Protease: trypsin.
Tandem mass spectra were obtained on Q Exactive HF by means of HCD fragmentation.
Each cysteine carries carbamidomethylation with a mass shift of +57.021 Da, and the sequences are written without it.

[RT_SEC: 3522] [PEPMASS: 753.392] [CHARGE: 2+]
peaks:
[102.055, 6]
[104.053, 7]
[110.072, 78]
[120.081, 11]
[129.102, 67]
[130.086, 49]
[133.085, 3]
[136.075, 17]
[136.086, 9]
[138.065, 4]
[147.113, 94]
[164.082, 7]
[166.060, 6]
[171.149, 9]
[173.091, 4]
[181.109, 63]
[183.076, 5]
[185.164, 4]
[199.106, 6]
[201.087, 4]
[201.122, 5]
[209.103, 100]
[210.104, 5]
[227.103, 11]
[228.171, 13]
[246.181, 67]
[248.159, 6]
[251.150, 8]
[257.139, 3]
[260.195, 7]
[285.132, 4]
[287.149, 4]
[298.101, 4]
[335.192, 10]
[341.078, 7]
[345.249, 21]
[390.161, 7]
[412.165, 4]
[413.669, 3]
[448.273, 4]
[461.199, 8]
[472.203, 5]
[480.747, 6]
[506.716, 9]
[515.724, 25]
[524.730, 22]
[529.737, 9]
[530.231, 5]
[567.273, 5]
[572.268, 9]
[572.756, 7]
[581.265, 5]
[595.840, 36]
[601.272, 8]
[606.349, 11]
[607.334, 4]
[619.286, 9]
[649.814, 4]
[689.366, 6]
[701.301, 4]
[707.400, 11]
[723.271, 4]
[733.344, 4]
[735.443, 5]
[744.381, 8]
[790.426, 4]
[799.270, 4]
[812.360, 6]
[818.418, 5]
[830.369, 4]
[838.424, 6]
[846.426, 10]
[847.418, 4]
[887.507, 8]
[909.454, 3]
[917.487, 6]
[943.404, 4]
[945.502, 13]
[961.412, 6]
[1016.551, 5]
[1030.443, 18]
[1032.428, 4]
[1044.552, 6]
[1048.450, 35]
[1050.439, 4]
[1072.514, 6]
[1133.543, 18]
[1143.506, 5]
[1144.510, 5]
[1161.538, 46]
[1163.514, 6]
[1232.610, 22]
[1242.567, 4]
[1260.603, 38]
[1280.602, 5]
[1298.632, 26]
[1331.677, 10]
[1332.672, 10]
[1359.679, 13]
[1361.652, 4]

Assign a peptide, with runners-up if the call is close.
EADFRPNMSIVVK
How sure: 99%

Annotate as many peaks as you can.
147.113: y1, 246.181: y2, 345.249: y3, 887.507: y8, 595.840: y10(2+), 201.087: b2, 619.286: b5, 830.369: b7, 961.412: b8, 1048.450: b9, 524.730: b9(2+), 1161.538: b10, 581.265: b10(2+), 1260.603: b11, 1359.679: b12, 129.102: y1-H2O, 130.086: y1-NH3, 228.171: y2-H2O, 183.076: b2-H2O, 298.101: b3-H2O, 601.272: b5-H2O, 812.360: b7-H2O, 943.404: b8-H2O, 472.203: b8-H2O(2+), 1030.443: b9-H2O, 515.724: b9-H2O(2+), 1144.510: b10-NH3, 572.268: b10-H2O(2+), 572.756: b10-NH3(2+), 102.055: a1, 173.091: a2, 1133.543: a10, 1232.610: a11, 1331.677: a12, 744.381: precursor-H2O(2+), 201.122: internal-SI, 104.053: Imm-M, 120.081: Imm-F, 1332.672: a12+i

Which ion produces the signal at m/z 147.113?
mz=147.113; ion=y1; description=the last residue (K), charge 1+

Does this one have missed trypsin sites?
There are none.

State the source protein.
Probable receptor-like protein kinase At2g47060 (At2g47060, O80719), residues 335 to 347; it is shared, with other genes numbering 3.